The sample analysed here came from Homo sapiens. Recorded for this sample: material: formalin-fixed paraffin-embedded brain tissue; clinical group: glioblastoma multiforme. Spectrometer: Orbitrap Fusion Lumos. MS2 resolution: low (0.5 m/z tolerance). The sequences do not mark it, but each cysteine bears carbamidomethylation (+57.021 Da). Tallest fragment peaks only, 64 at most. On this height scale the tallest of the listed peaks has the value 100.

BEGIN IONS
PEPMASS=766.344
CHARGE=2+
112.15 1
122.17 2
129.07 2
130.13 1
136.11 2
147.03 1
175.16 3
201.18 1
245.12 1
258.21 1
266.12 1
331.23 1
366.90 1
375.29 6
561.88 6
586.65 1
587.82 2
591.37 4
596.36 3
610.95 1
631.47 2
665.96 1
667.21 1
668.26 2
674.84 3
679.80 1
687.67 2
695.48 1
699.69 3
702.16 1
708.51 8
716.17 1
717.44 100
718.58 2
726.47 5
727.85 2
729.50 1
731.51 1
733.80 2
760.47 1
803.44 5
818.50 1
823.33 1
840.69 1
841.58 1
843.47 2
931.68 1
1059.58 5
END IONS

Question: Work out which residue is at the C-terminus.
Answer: R (arginine).

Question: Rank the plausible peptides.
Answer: LES[+79.9663]YRPDTDLSR
Confidence: almost certain, 99%

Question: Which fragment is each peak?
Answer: {"p-H3PO4++": 717.44, "y3": 375.29, "y9++": 561.88, "b9-H3PO4": 1059.58, "y7": 803.44, "y5": 591.37, "y10-H3PO4++": 596.36, "y1": 175.16, "b7-H3PO4": 843.47, "b5-H3PO4": 631.47}